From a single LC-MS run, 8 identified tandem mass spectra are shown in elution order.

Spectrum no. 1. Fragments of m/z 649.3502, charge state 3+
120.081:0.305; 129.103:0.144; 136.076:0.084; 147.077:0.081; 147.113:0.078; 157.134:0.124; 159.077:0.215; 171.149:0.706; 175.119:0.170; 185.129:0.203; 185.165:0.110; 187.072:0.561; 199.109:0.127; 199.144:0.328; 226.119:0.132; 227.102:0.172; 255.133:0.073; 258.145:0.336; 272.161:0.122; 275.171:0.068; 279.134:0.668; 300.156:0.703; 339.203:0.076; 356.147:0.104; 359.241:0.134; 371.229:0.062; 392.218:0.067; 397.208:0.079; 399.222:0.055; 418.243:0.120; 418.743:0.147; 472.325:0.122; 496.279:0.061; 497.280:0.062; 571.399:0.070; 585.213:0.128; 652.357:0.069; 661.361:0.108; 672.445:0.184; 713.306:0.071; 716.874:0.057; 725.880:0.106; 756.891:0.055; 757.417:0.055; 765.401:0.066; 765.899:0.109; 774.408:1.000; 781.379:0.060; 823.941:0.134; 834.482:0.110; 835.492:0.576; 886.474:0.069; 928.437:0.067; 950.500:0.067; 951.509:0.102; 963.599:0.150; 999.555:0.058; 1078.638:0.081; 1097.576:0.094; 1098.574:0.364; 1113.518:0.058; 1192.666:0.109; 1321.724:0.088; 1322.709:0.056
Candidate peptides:
- DALVPEENDKYTVIALR - 0.99
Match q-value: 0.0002
Order taken from the database: D1-A2, K10-Y11, A15-L16
Fragment assignments:
imm. Y: 136.08
internal-AL-CO: 157.13
a2: 159.08
y1: 175.12
internal-AL: 185.13
b2: 187.07
internal-PE-CO: 199.11
internal-PE: 227.10
a3: 272.16
b3: 300.16
internal-PEE: 356.15
y3: 359.24
a4: 371.23
b4: 399.22
y4: 472.33
b5: 496.28
y5: 571.40
internal-PEEND: 585.21
y11-H2O++: 652.36
y11++: 661.36
y6: 672.45
y12-H2O++: 716.87
y12++: 725.88
y13-H2O++: 765.40
y13-NH3++: 765.90
y13++: 774.41
y14++: 823.94
y8: 963.60
y9: 1078.64
y10: 1192.67
y11: 1321.72

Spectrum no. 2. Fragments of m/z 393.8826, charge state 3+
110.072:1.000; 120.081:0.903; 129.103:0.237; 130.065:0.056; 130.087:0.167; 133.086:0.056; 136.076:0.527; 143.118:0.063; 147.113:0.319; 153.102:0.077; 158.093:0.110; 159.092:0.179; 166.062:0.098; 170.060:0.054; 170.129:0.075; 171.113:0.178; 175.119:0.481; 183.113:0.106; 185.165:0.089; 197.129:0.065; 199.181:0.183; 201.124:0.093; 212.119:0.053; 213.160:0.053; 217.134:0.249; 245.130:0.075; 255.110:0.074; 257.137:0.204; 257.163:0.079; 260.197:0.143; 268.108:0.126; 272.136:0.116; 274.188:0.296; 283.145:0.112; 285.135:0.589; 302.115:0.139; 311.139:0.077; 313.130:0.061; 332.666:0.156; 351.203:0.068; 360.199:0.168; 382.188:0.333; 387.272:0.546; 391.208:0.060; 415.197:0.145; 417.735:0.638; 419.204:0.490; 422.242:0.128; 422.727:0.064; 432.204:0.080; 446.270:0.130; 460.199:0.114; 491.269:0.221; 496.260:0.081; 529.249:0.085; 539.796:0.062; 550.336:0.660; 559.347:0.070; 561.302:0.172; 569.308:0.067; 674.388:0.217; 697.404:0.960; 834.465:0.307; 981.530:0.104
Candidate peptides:
- TPFHFYLVR - 0.99
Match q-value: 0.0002
Order taken from the database: none
Fragment assignments:
imm. H: 110.07
imm. F: 120.08
imm. Y: 136.08
y1-NH3: 158.09
a2: 171.11
y1: 175.12
internal-LV-CO: 185.17
internal-LV: 213.16
internal-PF-CO: 217.13
internal-PF: 245.13
y2-NH3: 257.16
y2: 274.19
internal-FY-CO: 283.15
internal-FH: 285.14
internal-FY: 311.14
y8+++: 360.20
internal-PFH: 382.19
y3: 387.27
y6++: 417.74
internal-FHF: 432.20
y7++: 491.27
y8++: 539.80
y4: 550.34
y5: 697.40
y6: 834.47
y7: 981.53

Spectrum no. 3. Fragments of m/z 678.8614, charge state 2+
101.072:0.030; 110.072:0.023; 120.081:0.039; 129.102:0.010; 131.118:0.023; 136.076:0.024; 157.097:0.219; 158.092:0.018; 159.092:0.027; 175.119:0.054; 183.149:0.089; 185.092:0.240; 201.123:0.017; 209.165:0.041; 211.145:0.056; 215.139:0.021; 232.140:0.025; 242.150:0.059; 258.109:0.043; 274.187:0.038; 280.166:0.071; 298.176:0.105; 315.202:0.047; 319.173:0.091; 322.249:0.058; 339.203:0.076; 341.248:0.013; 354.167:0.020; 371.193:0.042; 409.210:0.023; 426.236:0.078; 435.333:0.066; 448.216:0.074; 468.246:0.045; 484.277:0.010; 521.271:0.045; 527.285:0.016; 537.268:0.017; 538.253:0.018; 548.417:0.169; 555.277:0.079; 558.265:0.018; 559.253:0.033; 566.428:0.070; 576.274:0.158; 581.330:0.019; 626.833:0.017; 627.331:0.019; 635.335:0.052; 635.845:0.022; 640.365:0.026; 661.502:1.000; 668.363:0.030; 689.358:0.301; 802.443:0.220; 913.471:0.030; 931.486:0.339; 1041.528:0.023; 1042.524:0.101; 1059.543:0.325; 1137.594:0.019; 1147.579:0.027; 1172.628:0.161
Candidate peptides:
- SPLQEILQESGR - 0.99
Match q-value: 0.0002
Order taken from the database: S1-P2
Fragment assignments:
imm. Q: 101.07
a2: 157.10
y1-NH3: 158.09
y1: 175.12
internal-PL-CO: 183.15
b2: 185.09
internal-PL: 211.15
y2: 232.14
internal-LQ: 242.15
internal-QE: 258.11
b3-H2O: 280.17
b3: 298.18
y3: 319.17
internal-PLQ: 339.20
internal-LQE: 371.19
b4-NH3: 409.21
b4: 426.24
y4: 448.22
internal-PLQE: 468.25
internal-LQEI: 484.28
y9-H2O++: 521.27
a5: 527.29
b5-H2O: 537.27
b5-NH3: 538.25
b5: 555.28
y5-H2O: 558.27
y5-NH3: 559.25
y5: 576.27
internal-PLQEI: 581.33
y11-NH3++: 626.83
y11-NH3++ M+1: 627.33
a6: 640.37
b6: 668.36
y6: 689.36
y7: 802.44
y8-H2O: 913.47
y8: 931.49
y9-H2O: 1041.53
y9-NH3: 1042.52
y9: 1059.54
y10: 1172.63

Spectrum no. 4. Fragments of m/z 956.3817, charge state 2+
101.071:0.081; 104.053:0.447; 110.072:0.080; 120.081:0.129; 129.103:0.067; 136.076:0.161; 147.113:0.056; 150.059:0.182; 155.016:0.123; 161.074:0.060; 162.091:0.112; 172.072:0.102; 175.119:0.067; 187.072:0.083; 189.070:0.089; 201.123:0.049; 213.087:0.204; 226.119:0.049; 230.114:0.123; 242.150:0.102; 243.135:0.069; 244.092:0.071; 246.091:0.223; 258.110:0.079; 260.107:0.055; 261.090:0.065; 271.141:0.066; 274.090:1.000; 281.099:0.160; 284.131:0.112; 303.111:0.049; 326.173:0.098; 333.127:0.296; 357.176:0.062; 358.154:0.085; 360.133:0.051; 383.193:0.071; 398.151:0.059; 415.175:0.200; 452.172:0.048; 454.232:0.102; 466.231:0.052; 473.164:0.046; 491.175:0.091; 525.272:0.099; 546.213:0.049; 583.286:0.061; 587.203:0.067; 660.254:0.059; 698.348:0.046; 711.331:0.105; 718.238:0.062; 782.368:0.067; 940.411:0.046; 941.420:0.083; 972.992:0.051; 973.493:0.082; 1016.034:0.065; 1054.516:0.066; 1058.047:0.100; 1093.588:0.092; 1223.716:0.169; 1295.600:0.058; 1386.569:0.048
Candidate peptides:
- ADAPDLGAAGGMGGMGGMGGMM - 0.90
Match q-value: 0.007
Order taken from the database: A1-D2, P4-A8, G10-G17, M18-G20
Fragment assignments:
imm. M: 104.05
y1: 150.06
b2: 187.07
a3: 230.11
b3: 258.11
y2: 281.10
b8: 711.33
b9: 782.37
b17: 1386.57

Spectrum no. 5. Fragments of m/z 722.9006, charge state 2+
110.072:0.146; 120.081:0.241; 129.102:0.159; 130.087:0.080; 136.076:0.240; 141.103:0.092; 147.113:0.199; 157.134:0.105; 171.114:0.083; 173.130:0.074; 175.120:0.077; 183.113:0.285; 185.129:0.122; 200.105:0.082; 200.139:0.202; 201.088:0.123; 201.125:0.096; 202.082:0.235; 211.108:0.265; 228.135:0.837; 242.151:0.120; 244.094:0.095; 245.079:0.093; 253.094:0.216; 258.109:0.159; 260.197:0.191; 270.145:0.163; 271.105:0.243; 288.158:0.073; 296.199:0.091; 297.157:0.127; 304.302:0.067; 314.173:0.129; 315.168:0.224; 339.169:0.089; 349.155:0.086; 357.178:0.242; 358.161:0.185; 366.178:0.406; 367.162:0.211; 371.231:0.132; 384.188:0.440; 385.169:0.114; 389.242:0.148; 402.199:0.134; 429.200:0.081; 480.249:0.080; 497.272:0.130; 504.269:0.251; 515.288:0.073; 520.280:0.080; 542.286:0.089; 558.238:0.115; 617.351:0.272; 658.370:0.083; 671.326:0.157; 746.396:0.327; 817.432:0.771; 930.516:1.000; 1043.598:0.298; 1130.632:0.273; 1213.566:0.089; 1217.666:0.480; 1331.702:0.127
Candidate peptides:
- INSSILAELDELK - 0.99
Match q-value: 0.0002
Order taken from the database: none
Fragment assignments:
y1-H2O: 129.10
y1-NH3: 130.09
y1: 147.11
internal-LA-CO: 157.13
internal-SI-CO: 173.13
internal-SI-H2O: 183.11
internal-LA: 185.13
a2: 200.14
internal-AE: 201.09
internal-SI: 201.13
internal-NS: 202.08
b2-NH3: 211.11
b2: 228.14
internal-DE: 245.08
y2: 260.20
internal-SSI-H2O: 270.15
internal-SSI: 288.16
b3-H2O: 297.16
internal-LAE: 314.17
b3: 315.17
internal-ELD: 358.16
y3-H2O: 371.23
b4-H2O: 384.19
b4-NH3: 385.17
y3: 389.24
b4: 402.20
internal-AELD: 429.20
b5-H2O: 497.27
y4: 504.27
b5: 515.29
y5: 617.35
y6: 746.40
y7: 817.43
y8: 930.52
y9: 1043.60
y10: 1130.63
y11: 1217.67
y12: 1331.70

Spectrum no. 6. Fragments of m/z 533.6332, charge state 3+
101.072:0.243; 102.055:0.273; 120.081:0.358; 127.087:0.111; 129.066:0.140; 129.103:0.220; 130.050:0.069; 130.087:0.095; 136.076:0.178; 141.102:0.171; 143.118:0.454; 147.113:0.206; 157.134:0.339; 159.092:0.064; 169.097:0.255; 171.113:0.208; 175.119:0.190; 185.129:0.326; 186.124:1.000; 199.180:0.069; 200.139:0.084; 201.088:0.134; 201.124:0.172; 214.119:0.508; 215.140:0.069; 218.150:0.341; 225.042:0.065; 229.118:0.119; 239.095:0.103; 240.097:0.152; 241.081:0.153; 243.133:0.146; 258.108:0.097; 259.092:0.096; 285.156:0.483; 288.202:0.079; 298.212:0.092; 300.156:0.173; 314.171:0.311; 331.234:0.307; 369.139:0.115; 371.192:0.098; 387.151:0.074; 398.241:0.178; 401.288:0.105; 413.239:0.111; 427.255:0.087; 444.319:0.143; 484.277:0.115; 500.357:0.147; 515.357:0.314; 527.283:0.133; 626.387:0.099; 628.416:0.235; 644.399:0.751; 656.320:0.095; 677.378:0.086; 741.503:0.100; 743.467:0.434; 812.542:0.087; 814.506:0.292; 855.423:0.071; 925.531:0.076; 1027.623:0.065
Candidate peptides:
- GIESNASQALQVLLR - 0.90
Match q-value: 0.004
Order taken from the database: G1-I2, S4-A6, S7-Q8
Fragment assignments:
imm. Q: 101.07
imm. E: 102.06
a2: 143.12
b2: 171.11
y1: 175.12
y2: 288.20
b3: 300.16
y3: 401.29
y4: 500.36
y5: 628.42
y6: 741.50
y7: 812.54
y9: 1027.62
Likely also present: NVALEEQAVEALLAK (3+, m/z 533.30): y1 147.11, b2 214.12, y2 218.15, b3 285.16, y3 331.23, b4 398.24, y4 444.32, y5 515.36, b5 527.28, y6 644.40, y7 743.47, y8 814.51, b8 855.42

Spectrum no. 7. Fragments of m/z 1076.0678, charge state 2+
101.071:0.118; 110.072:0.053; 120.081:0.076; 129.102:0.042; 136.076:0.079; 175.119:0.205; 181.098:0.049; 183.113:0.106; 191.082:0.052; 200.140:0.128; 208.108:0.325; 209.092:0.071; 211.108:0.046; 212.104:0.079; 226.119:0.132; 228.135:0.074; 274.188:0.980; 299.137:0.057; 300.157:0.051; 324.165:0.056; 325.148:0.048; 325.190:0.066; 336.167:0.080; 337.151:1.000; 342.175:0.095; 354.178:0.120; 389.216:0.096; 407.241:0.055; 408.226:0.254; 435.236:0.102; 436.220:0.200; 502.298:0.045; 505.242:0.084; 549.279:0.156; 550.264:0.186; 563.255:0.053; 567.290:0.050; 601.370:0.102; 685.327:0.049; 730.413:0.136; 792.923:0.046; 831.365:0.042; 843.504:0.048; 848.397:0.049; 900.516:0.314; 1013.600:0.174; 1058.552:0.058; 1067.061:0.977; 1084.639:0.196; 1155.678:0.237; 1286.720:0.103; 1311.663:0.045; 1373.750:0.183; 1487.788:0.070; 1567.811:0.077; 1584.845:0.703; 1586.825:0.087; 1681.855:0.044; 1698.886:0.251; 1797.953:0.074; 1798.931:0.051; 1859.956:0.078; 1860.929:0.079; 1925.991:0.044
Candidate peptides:
- QPQVNPNSMAALGIEVIDVR - 0.99
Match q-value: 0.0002
Order taken from the database: Q1-P2
Fragment assignments:
a1: 101.07
y1: 175.12
internal-QV-CO: 200.14
b2-H2O: 208.11
b2-NH3: 209.09
internal-NP: 212.10
b2: 226.12
internal-QV: 228.14
y2: 274.19
internal-PNS: 299.14
internal-GIE: 300.16
internal-PQV: 325.19
b3-H2O: 336.17
b3-NH3: 337.15
internal-QVN: 342.18
b3: 354.18
y3: 389.22
b4-H2O: 435.24
b4-NH3: 436.22
y4: 502.30
b5-H2O: 549.28
b5-NH3: 550.26
b5: 567.29
y5: 601.37
y6: 730.41
y15++: 792.92
y7: 843.50
b8-NH3: 848.40
y8: 900.52
y9: 1013.60
parent-H2O++: 1067.06
y10: 1084.64
y11: 1155.68
y12: 1286.72
y13: 1373.75
y14: 1487.79
y15-NH3: 1567.81
y15: 1584.85
y16-NH3: 1681.86
y16: 1698.89
y17: 1797.95
b18-NH3: 1860.93

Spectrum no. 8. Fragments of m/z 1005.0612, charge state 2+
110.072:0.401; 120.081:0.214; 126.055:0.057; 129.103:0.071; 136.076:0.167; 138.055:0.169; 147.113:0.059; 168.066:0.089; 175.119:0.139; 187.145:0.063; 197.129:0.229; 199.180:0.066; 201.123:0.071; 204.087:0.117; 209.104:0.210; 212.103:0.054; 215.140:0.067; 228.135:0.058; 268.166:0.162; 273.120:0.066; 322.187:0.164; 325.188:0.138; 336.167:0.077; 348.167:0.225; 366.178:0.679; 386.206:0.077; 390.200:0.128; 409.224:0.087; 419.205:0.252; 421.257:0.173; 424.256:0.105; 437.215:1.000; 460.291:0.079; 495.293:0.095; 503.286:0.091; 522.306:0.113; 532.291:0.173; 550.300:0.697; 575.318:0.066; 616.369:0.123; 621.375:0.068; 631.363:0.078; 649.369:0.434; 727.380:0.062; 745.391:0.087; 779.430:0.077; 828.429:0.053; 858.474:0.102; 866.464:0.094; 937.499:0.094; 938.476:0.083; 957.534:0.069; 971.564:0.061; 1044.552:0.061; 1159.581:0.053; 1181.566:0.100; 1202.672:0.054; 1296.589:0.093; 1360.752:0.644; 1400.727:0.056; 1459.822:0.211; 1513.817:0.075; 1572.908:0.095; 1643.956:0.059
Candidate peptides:
- EVHAIVPVQVASYLLNEK - 0.99
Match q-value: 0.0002
Order taken from the database: E1-H3, P7-V10, N16-E17
Fragment assignments:
imm. H: 110.07
y1-H2O: 129.10
imm. Y: 136.08
y1: 147.11
internal-VP: 197.13
a2: 201.12
internal-HA: 209.10
internal-VQ: 228.14
internal-HAI: 322.19
internal-PVQ: 325.19
b3-H2O: 348.17
b3: 366.18
internal-QVAS: 386.21
y3: 390.20
b4-H2O: 419.21
internal-VHAI: 421.26
internal-VPVQ: 424.26
b4: 437.22
internal-PVQVA: 495.29
y4: 503.29
a5: 522.31
b5-H2O: 532.29
b5: 550.30
y5: 616.37
a6: 621.38
b6-H2O: 631.36
b6: 649.37
y6: 779.43
b16-H2O++: 858.47
y7: 866.46
y8: 937.50
y12: 1360.75
y13: 1459.82
y14: 1572.91
y15: 1643.96
Likely also present: LTAFYDDNGISIDGHVDGWFTDDTALR (3+, m/z 1005.46): y1 175.12, b2 215.14, y4 460.29, y5 575.32, y10 1181.57, y11 1296.59

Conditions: The proteins underwent trypsin digestion. The experiment used Q Exactive as its mass spectrometer.